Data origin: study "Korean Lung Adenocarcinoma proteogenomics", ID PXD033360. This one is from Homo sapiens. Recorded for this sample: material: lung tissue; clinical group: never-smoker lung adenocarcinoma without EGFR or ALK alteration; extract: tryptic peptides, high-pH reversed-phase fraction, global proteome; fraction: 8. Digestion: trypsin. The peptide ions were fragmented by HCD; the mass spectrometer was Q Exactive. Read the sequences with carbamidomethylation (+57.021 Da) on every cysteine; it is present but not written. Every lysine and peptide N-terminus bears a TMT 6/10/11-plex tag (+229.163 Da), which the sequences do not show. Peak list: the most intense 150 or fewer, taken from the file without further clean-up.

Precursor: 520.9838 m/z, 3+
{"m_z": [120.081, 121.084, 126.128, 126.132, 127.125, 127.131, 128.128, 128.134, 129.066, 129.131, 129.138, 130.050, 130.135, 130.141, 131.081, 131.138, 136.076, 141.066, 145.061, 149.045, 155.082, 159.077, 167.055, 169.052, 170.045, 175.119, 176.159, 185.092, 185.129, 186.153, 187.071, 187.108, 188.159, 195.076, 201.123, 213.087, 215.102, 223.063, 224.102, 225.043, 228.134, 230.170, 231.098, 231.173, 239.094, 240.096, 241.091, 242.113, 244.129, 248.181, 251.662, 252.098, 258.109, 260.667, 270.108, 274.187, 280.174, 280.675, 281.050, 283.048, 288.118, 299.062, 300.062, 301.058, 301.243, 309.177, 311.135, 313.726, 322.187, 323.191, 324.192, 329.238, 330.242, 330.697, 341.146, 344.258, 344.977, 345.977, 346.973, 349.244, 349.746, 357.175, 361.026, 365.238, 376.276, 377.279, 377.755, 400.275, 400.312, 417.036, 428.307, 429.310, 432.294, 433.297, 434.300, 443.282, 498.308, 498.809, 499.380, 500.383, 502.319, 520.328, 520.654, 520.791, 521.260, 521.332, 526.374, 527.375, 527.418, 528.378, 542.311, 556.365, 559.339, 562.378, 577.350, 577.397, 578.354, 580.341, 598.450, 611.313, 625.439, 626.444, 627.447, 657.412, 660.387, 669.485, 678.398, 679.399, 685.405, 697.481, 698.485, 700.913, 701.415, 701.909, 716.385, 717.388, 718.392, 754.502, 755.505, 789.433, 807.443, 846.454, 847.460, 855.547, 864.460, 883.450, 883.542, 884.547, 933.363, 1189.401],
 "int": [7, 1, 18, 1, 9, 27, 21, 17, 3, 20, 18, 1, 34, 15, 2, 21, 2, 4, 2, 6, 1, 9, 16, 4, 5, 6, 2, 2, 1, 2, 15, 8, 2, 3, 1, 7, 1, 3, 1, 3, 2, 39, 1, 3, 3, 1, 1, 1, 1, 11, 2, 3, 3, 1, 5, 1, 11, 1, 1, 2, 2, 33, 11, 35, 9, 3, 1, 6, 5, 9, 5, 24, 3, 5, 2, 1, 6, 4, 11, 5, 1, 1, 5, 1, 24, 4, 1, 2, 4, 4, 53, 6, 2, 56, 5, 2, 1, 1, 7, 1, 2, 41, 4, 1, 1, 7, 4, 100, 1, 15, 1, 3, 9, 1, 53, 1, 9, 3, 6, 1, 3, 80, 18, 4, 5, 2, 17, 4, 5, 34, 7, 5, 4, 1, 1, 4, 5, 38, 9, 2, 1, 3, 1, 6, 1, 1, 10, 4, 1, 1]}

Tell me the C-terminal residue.
That is lysine (K).

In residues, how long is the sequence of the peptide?
12 residues.

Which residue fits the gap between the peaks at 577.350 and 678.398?
The spacing comes out at 101.048. That corresponds to threonine (T), residue mass 101.048.

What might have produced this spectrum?
VVVVAGETGSGK
Conf.: confident
Also possible: n/a

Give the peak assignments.
y1+ (376.276) | y2+ (433.297) | y3++ (260.667) | y4+ (577.350) | y5+ (678.398) | y6+ (807.443) | y7+ (864.460) | b1+ (329.238) | b2+ (428.307) | b3+ (527.375) | b4+ (626.444) | b5+ (697.481) | b6+ (754.502) | b7+ (883.542) | y3-H2O+ (502.319) | y3-H2O++ (251.662) | y4-H2O+ (559.339) | y4-H2O++ (280.174) | y5-H2O+ (660.387) | y5-H2O++ (330.697) | y6-H2O+ (789.433) | y7-H2O+ (846.454) | a1+ (301.243) | a2+ (400.312) | a3+ (499.380) | a4+ (598.450) | a5+ (669.485) | a7+ (855.547) | internal-AG (129.066) | internal-TG-CO (131.081) | internal-TG-H2O (141.066) | internal-GS (145.061) | internal-TG (159.077) | internal-GE (187.071) | internal-ET-H2O (213.087) | internal-VAG (228.134) | internal-ET (231.098) | internal-AGE-H2O (240.096) | internal-AGE (258.109) | internal-GET-H2O (270.108) | internal-GET (288.118) | internal-VAGE (357.175) | intact tag (230.170) | reporter (126.128) | reporter (126.132) | reporter (127.125) | reporter (127.131) | reporter (128.128) | reporter (128.134) | reporter (129.131) | reporter (129.138) | reporter (130.135) | reporter (130.141) | reporter (131.138) | intact tag isotope (231.173) | y4-H2O++ isotope (280.675) | b1+ isotope (330.242) | y1+ isotope (377.279) | b2+ isotope (429.310) | y2+ isotope (434.300) | a3+ isotope (500.383) | b3+ isotope (528.378) | y4+ isotope (578.354) | b4+ isotope (627.447) | y5+ isotope (679.399) | b5+ isotope (698.485) | b6+ isotope (755.505) | y7-H2O+ isotope (847.460) | b7+ isotope (884.547)

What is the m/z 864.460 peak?
The peak at m/z 864.460 is y7+: the last 7 residues (GETGSGK), charge 1+.

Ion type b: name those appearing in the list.
b1, b2, b3, b4, b5, b6 and b7.

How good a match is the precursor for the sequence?
Theoretical m/z 520.9836; mass error +0.5 ppm.

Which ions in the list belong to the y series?
y1, y2, y3, y4, y5, y6 and y7.